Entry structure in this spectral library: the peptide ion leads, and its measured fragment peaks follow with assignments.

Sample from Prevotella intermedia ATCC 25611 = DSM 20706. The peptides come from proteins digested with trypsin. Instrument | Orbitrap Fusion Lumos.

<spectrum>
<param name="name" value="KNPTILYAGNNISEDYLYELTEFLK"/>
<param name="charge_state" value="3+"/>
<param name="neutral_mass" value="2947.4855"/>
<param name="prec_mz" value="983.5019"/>
<peak_list>
<p mz="110.071" intensity="18"/>
<p mz="114.886" intensity="10"/>
<p mz="116.070" intensity="11"/>
<p mz="116.513" intensity="12"/>
<p mz="120.080" intensity="42" label="immonium F"/>
<p mz="123.975" intensity="12"/>
<p mz="128.081" intensity="13"/>
<p mz="129.102" intensity="96" label="y1-18"/>
<p mz="136.075" intensity="87" label="immonium Y"/>
<p mz="147.112" intensity="40" label="y1"/>
<p mz="171.390" intensity="15"/>
<p mz="175.119" intensity="21"/>
<p mz="177.027" intensity="16"/>
<p mz="178.241" intensity="76"/>
<p mz="212.809" intensity="14"/>
<p mz="235.107" intensity="19" label="int. YA"/>
<p mz="239.797" intensity="15"/>
<p mz="243.145" intensity="25" label="b2"/>
<p mz="249.159" intensity="34" label="int. LY-28"/>
<p mz="251.102" intensity="17"/>
<p mz="257.572" intensity="16"/>
<p mz="260.196" intensity="26" label="y2"/>
<p mz="277.155" intensity="17" label="int. LY"/>
<p mz="293.113" intensity="23" label="int. YE"/>
<p mz="294.183" intensity="19"/>
<p mz="295.142" intensity="19"/>
<p mz="307.660" intensity="19"/>
<p mz="332.109" intensity="22" label="int. SED"/>
<p mz="349.676" intensity="18"/>
<p mz="355.818" intensity="17"/>
<p mz="388.365" intensity="15"/>
<p mz="407.265" intensity="36" label="y3"/>
<p mz="489.235" intensity="17"/>
<p mz="536.311" intensity="24" label="y4"/>
<p mz="554.329" intensity="34" label="b5"/>
<p mz="570.747" intensity="17"/>
<p mz="581.845" intensity="17"/>
<p mz="593.814" intensity="31" label="b11(2+)"/>
<p mz="616.276" intensity="20"/>
<p mz="637.356" intensity="69" label="y5"/>
<p mz="667.413" intensity="33" label="b6"/>
<p mz="750.439" intensity="26" label="y6"/>
<p mz="830.476" intensity="33" label="b7"/>
<p mz="879.482" intensity="60" label="y7"/>
<p mz="901.520" intensity="24" label="b8"/>
<p mz="1042.545" intensity="100" label="y8"/>
<p mz="1110.482" intensity="20"/>
<p mz="1155.627" intensity="53" label="y9"/>
<p mz="1186.615" intensity="35" label="b11"/>
<p mz="1187.626" intensity="44" label="b11+i"/>
<p mz="1299.926" intensity="21"/>
<p mz="1433.721" intensity="20" label="y11"/>
<p mz="1631.786" intensity="17" label="y13-18"/>
<p mz="1649.795" intensity="33" label="y13"/>
<p mz="1651.828" intensity="18"/>
</peak_list>
</spectrum>
Estimated confidence: very high

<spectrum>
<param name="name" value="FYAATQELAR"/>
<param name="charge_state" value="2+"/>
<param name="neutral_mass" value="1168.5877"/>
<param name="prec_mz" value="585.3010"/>
<peak_list>
<p mz="84.080" intensity="12"/>
<p mz="86.096" intensity="22" label="immonium L/I"/>
<p mz="110.071" intensity="25"/>
<p mz="117.102" intensity="5"/>
<p mz="120.080" intensity="55" label="immonium F"/>
<p mz="129.102" intensity="42"/>
<p mz="130.086" intensity="5"/>
<p mz="136.075" intensity="51" label="immonium Y"/>
<p mz="147.112" intensity="10"/>
<p mz="157.133" intensity="8" label="int. LA-28"/>
<p mz="173.128" intensity="4"/>
<p mz="175.119" intensity="25" label="y1"/>
<p mz="178.241" intensity="6"/>
<p mz="185.128" intensity="5" label="int. LA"/>
<p mz="185.164" intensity="10"/>
<p mz="186.123" intensity="8"/>
<p mz="197.128" intensity="4"/>
<p mz="201.123" intensity="5"/>
<p mz="211.108" intensity="4"/>
<p mz="213.159" intensity="7"/>
<p mz="215.139" intensity="6"/>
<p mz="221.139" intensity="5"/>
<p mz="228.134" intensity="11"/>
<p mz="234.123" intensity="11"/>
<p mz="235.107" intensity="6" label="int. YA"/>
<p mz="246.156" intensity="4" label="y2"/>
<p mz="251.150" intensity="5"/>
<p mz="255.145" intensity="8"/>
<p mz="257.139" intensity="6"/>
<p mz="283.144" intensity="72" label="a2"/>
<p mz="285.135" intensity="17"/>
<p mz="311.139" intensity="30" label="b2"/>
<p mz="331.209" intensity="5"/>
<p mz="338.182" intensity="5"/>
<p mz="356.193" intensity="6"/>
<p mz="359.239" intensity="6" label="y3"/>
<p mz="361.235" intensity="5"/>
<p mz="379.245" intensity="8"/>
<p mz="380.208" intensity="7"/>
<p mz="382.176" intensity="7" label="b3"/>
<p mz="398.219" intensity="10"/>
<p mz="465.253" intensity="55"/>
<p mz="480.245" intensity="6"/>
<p mz="488.282" intensity="6" label="y4"/>
<p mz="515.261" intensity="8"/>
<p mz="532.288" intensity="50"/>
<p mz="541.346" intensity="10"/>
<p mz="552.316" intensity="5"/>
<p mz="595.271" intensity="9"/>
<p mz="611.400" intensity="5"/>
<p mz="616.342" intensity="8" label="y5"/>
<p mz="639.397" intensity="6"/>
<p mz="645.372" intensity="31"/>
<p mz="717.389" intensity="27" label="y6"/>
<p mz="788.425" intensity="41" label="y7"/>
<p mz="792.440" intensity="47"/>
<p mz="841.455" intensity="4" label="y8-18"/>
<p mz="859.462" intensity="100" label="y8"/>
<p mz="907.386" intensity="5"/>
<p mz="929.499" intensity="19"/>
<p mz="941.434" intensity="11"/>
<p mz="957.439" intensity="7"/>
<p mz="1022.524" intensity="9" label="y9"/>
<p mz="1042.576" intensity="5"/>
</peak_list>
</spectrum>
Estimated confidence: very high

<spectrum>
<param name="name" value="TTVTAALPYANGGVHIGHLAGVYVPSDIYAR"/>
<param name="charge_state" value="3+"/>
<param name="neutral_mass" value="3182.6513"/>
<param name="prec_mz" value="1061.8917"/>
<peak_list>
<p mz="110.071" intensity="12" label="immonium H"/>
<p mz="129.102" intensity="9"/>
<p mz="173.091" intensity="10" label="int. TA"/>
<p mz="175.118" intensity="21" label="y1"/>
<p mz="185.091" intensity="19" label="b2-18"/>
<p mz="201.123" intensity="12" label="int. TV"/>
<p mz="203.102" intensity="15" label="b2"/>
<p mz="233.128" intensity="10"/>
<p mz="244.128" intensity="26" label="int. TAA"/>
<p mz="280.111" intensity="19"/>
<p mz="284.160" intensity="30" label="b3-18"/>
<p mz="308.106" intensity="11"/>
<p mz="339.166" intensity="10"/>
<p mz="355.197" intensity="9"/>
<p mz="385.208" intensity="15" label="b4-18"/>
<p mz="409.219" intensity="9" label="y3"/>
<p mz="410.203" intensity="12"/>
<p mz="426.234" intensity="12"/>
<p mz="428.213" intensity="12"/>
<p mz="437.148" intensity="28"/>
<p mz="438.234" intensity="18"/>
<p mz="456.245" intensity="17" label="b5-18"/>
<p mz="499.297" intensity="13"/>
<p mz="509.271" intensity="28"/>
<p mz="522.303" intensity="56" label="y4"/>
<p mz="527.282" intensity="28" label="b6-18"/>
<p mz="545.292" intensity="16" label="b6"/>
<p mz="741.424" intensity="16"/>
<p mz="768.378" intensity="12"/>
<p mz="796.372" intensity="29"/>
<p mz="821.414" intensity="75" label="y7"/>
<p mz="881.459" intensity="11"/>
<p mz="909.456" intensity="28"/>
<p mz="920.484" intensity="15" label="y8"/>
<p mz="934.495" intensity="13" label="y17(2+)"/>
<p mz="1031.504" intensity="18"/>
<p mz="1083.545" intensity="29" label="y9"/>
<p mz="1098.570" intensity="12"/>
<p mz="1103.536" intensity="14"/>
<p mz="1116.555" intensity="19"/>
<p mz="1133.589" intensity="10" label="y22(2+)"/>
<p mz="1189.584" intensity="9"/>
<p mz="1198.086" intensity="29"/>
<p mz="1216.620" intensity="20"/>
<p mz="1239.636" intensity="33" label="y11"/>
<p mz="1247.620" intensity="20"/>
<p mz="1254.640" intensity="11" label="y24-18(2+)"/>
<p mz="1263.647" intensity="100" label="y24(2+)"/>
<p mz="1283.136" intensity="10"/>
<p mz="1287.651" intensity="9"/>
<p mz="1310.672" intensity="35" label="y12"/>
<p mz="1320.186" intensity="11" label="y25(2+)"/>
<p mz="1320.689" intensity="22" label="y25(2+)+i"/>
<p mz="1326.657" intensity="30"/>
<p mz="1356.209" intensity="15"/>
<p mz="1376.188" intensity="10"/>
<p mz="1423.756" intensity="33" label="y13"/>
<p mz="1443.748" intensity="13"/>
<p mz="1560.806" intensity="23" label="y14"/>
<p mz="1607.810" intensity="10"/>
<p mz="1617.835" intensity="52" label="y15"/>
<p mz="1705.879" intensity="11"/>
<p mz="1730.918" intensity="21" label="y16"/>
<p mz="1867.979" intensity="14" label="y17"/>
</peak_list>
</spectrum>
Estimated confidence: very high

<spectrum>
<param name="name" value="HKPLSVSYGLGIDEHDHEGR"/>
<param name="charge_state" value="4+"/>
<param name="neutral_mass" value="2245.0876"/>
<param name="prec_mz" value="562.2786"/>
<peak_list>
<p mz="110.071" intensity="14" label="immonium H"/>
<p mz="120.080" intensity="8"/>
<p mz="129.102" intensity="68"/>
<p mz="130.086" intensity="8"/>
<p mz="136.075" intensity="22" label="immonium Y"/>
<p mz="143.117" intensity="7" label="int. GL-28"/>
<p mz="147.112" intensity="15"/>
<p mz="159.112" intensity="5" label="int. SV-28"/>
<p mz="171.112" intensity="4" label="int. GL"/>
<p mz="187.107" intensity="4" label="int. SV"/>
<p mz="198.087" intensity="5"/>
<p mz="223.107" intensity="13"/>
<p mz="231.149" intensity="4"/>
<p mz="232.140" intensity="11" label="y2"/>
<p mz="260.197" intensity="5"/>
<p mz="266.161" intensity="9" label="b2"/>
<p mz="276.170" intensity="20"/>
<p mz="286.139" intensity="5" label="int. GID"/>
<p mz="308.124" intensity="5" label="int. SYG"/>
<p mz="308.700" intensity="5"/>
<p mz="317.705" intensity="15"/>
<p mz="331.234" intensity="5"/>
<p mz="361.183" intensity="4" label="y3"/>
<p mz="375.667" intensity="6" label="y6(2+)"/>
<p mz="388.213" intensity="4"/>
<p mz="405.213" intensity="12"/>
<p mz="431.183" intensity="6" label="y7-18(2+)"/>
<p mz="440.189" intensity="7" label="y7(2+)"/>
<p mz="453.733" intensity="4"/>
<p mz="459.293" intensity="4"/>
<p mz="476.289" intensity="6"/>
<p mz="480.761" intensity="4"/>
<p mz="489.274" intensity="30"/>
<p mz="497.702" intensity="13" label="y8(2+)"/>
<p mz="498.242" intensity="18" label="y4"/>
<p mz="552.276" intensity="4"/>
<p mz="553.805" intensity="6"/>
<p mz="554.244" intensity="11" label="y9(2+)"/>
<p mz="554.297" intensity="6"/>
<p mz="573.336" intensity="10"/>
<p mz="573.750" intensity="4" label="y10-18(2+)"/>
<p mz="582.755" intensity="53" label="y10(2+)"/>
<p mz="613.268" intensity="13" label="y5"/>
<p mz="638.359" intensity="4"/>
<p mz="639.297" intensity="15" label="y11(2+)"/>
<p mz="658.803" intensity="6" label="y12-18(2+)"/>
<p mz="667.807" intensity="56" label="y12(2+)"/>
<p mz="720.403" intensity="31"/>
<p mz="749.339" intensity="21" label="y13(2+)"/>
<p mz="749.428" intensity="4" label="b7"/>
<p mz="750.331" intensity="15" label="y6"/>
<p mz="774.413" intensity="4"/>
<p mz="775.417" intensity="7"/>
<p mz="792.855" intensity="18" label="y14(2+)"/>
<p mz="812.379" intensity="4"/>
<p mz="831.435" intensity="9"/>
<p mz="849.446" intensity="100"/>
<p mz="865.419" intensity="7"/>
<p mz="879.369" intensity="9" label="y7"/>
<p mz="969.515" intensity="4" label="b9"/>
<p mz="977.536" intensity="4"/>
<p mz="978.503" intensity="6"/>
<p mz="994.396" intensity="17" label="y8"/>
<p mz="1164.501" intensity="10" label="y10"/>
</peak_list>
</spectrum>
Estimated confidence: very high

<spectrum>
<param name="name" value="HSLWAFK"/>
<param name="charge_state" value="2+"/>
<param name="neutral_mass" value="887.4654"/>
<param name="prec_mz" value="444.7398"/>
<peak_list>
<p mz="84.080" intensity="16" label="immonium K-17"/>
<p mz="85.661" intensity="2"/>
<p mz="86.096" intensity="16" label="immonium L/I"/>
<p mz="100.112" intensity="4"/>
<p mz="101.071" intensity="3"/>
<p mz="101.107" intensity="2" label="immonium K"/>
<p mz="110.071" intensity="100" label="immonium H"/>
<p mz="120.080" intensity="49" label="immonium F"/>
<p mz="129.097" intensity="3"/>
<p mz="129.102" intensity="39" label="y1-18"/>
<p mz="130.065" intensity="7"/>
<p mz="130.086" intensity="30" label="y1-17"/>
<p mz="133.042" intensity="4"/>
<p mz="138.066" intensity="4"/>
<p mz="147.113" intensity="41" label="y1"/>
<p mz="159.092" intensity="13" label="immonium W"/>
<p mz="173.128" intensity="18"/>
<p mz="175.119" intensity="15"/>
<p mz="178.243" intensity="5"/>
<p mz="179.092" intensity="3"/>
<p mz="197.103" intensity="3" label="a2"/>
<p mz="201.123" intensity="6"/>
<p mz="207.088" intensity="3" label="b2-18"/>
<p mz="225.098" intensity="26" label="b2"/>
<p mz="227.102" intensity="2"/>
<p mz="246.127" intensity="13"/>
<p mz="248.637" intensity="3"/>
<p mz="258.124" intensity="4" label="int. WA"/>
<p mz="262.634" intensity="4" label="b4(2+)"/>
<p mz="274.121" intensity="3"/>
<p mz="276.170" intensity="5" label="y2-18"/>
<p mz="289.162" intensity="5"/>
<p mz="290.161" intensity="8"/>
<p mz="294.181" intensity="23" label="y2"/>
<p mz="302.162" intensity="2"/>
<p mz="320.171" intensity="4" label="b3-18"/>
<p mz="331.233" intensity="3"/>
<p mz="338.182" intensity="9" label="b3"/>
<p mz="365.218" intensity="9" label="y3"/>
<p mz="371.208" intensity="4" label="int. LWA"/>
<p mz="371.232" intensity="3"/>
<p mz="385.231" intensity="2"/>
<p mz="387.203" intensity="11" label="int. SLW"/>
<p mz="389.149" intensity="4"/>
<p mz="416.296" intensity="3"/>
<p mz="435.735" intensity="10" label="precursor-18(2+)"/>
<p mz="440.230" intensity="3"/>
<p mz="448.230" intensity="3"/>
<p mz="458.240" intensity="9" label="int. SLWA"/>
<p mz="466.242" intensity="5"/>
<p mz="496.267" intensity="4" label="a4"/>
<p mz="515.369" intensity="3"/>
<p mz="524.262" intensity="10" label="b4"/>
<p mz="549.293" intensity="3"/>
<p mz="551.299" intensity="8" label="y4"/>
<p mz="567.303" intensity="5" label="a5"/>
<p mz="574.286" intensity="2"/>
<p mz="577.288" intensity="11" label="b5-18"/>
<p mz="595.299" intensity="20" label="b5"/>
<p mz="644.411" intensity="3"/>
<p mz="664.382" intensity="3" label="y5"/>
<p mz="724.356" intensity="3" label="b6-18"/>
<p mz="741.462" intensity="14"/>
<p mz="751.415" intensity="15" label="y6"/>
</peak_list>
</spectrum>
Estimated confidence: very high